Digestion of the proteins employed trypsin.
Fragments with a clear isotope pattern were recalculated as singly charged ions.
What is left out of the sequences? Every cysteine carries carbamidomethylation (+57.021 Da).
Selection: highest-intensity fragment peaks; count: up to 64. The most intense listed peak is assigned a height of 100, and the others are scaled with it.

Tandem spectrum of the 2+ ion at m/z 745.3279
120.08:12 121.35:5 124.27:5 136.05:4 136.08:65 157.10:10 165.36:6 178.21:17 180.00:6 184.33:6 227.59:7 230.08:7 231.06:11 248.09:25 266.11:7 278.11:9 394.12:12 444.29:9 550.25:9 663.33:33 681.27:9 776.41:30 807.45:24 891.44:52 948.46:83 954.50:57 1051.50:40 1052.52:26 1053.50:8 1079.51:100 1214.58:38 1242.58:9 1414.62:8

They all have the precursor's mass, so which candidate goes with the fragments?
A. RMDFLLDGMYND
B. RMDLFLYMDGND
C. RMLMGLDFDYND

A: RMDFLLDGMYND. b and y ions that find a matching peak: 8 for A, 4 for B and 3 for C.

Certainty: 0.99
Labelled peaks: imm(F) = 120.08 | imm(Y) = 136.08 | y2-18 = 230.08 | y2-17 = 231.06 | y2 = 248.09 | YN internal = 278.11 | y3-17 = 394.12 | b4 = 550.25 | b5 = 663.33 | b6 = 776.41 | b7 = 891.44 | b8 = 948.46 | a9 = 1051.50 | b9 = 1079.51 | a10 = 1214.58 | b10 = 1242.58